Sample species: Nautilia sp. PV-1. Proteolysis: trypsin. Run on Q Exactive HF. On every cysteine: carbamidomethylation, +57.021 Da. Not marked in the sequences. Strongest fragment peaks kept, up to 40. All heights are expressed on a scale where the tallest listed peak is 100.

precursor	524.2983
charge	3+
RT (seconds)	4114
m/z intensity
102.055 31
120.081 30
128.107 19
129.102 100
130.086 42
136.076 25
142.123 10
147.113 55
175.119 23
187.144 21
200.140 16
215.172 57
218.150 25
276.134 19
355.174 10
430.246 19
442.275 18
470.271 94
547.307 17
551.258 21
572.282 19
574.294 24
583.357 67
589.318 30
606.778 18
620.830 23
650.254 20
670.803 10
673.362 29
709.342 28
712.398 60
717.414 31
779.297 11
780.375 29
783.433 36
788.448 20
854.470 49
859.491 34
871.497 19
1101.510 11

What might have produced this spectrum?
RLAEIEAAKEELAK
Probability: 99%

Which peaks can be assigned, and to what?
y1: 147.113
y2: 218.150
y5: 589.318
y6: 717.414
y7: 788.448
y8: 859.491
y8^2+: 430.246
b4: 470.271
b5: 583.357
b6: 712.398
b7: 783.433
b8: 854.470
b11^2+: 620.830
y1-H2O: 129.102
y1-NH3: 130.086
y2-H2O: 200.140
b10-H2O^2+: 547.307
a4: 442.275
imm. E: 102.055

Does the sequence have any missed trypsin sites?
2, namely after R1 and K9.

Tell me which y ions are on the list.
y1, y2, y5, y6, y7 and y8.

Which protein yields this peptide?
ATP synthase subunit b (atpF, B9L7Y2, Nautilia profundicola), residues 96 to 109.

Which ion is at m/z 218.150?
That peak, m/z 218.150, is y2: the last 2 residues (AK), charge 1+.